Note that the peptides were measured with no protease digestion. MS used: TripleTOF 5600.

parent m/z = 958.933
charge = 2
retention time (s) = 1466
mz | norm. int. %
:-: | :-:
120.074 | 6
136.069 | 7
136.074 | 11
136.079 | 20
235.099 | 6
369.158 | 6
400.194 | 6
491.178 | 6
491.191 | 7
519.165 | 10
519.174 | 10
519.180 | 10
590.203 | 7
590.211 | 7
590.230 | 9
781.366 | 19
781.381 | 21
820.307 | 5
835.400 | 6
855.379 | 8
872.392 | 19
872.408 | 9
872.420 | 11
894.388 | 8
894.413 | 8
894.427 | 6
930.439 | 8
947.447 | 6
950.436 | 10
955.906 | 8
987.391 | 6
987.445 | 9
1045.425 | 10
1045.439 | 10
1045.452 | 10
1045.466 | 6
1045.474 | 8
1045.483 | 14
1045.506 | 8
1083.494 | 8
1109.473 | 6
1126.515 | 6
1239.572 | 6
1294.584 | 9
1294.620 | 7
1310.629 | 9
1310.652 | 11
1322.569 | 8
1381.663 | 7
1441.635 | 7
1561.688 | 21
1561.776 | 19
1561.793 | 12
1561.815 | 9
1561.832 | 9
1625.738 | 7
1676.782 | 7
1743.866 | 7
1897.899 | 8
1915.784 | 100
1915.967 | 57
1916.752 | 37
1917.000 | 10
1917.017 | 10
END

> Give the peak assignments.
ion	m/z
y(7)	872.392
y(13)	1561.776
y(13)^2	781.366
immonium Y	136.074
b(9)	1045.452
b(4)	519.174
prec-NH3^2	950.436
y(11)-NH3	1310.629
a(11)	1294.584
b(11)	1322.569
b(8)	930.439
y(15)-H2O^2	894.413
y(7)-NH3	855.379
y(14)	1676.782
b(13)	1625.738
b(5)	590.211
y(12)-NH3	1381.663
y(10)-NH3	1239.572
a(4)	491.178
y(9)-NH3	1126.515
y(8)	987.391

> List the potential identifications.
[Gln->pyro-Glu]-QEDYAAIRDNYFRSGE
How sure: very high

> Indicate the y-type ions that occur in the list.
y7, y8, y13 and y14.

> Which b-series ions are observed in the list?
b4, b5, b8, b9, b11 and b13.

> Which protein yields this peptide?
Ras-related protein Ral-A (RALA, P11233), residues 72 to 87; the same sequence is also encoded elsewhere (other genes: 1).

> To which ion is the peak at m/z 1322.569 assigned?
At m/z 1322.569: b(11), corresponding to the first 11 residues (QEDYAAIRDNY), charge 1+.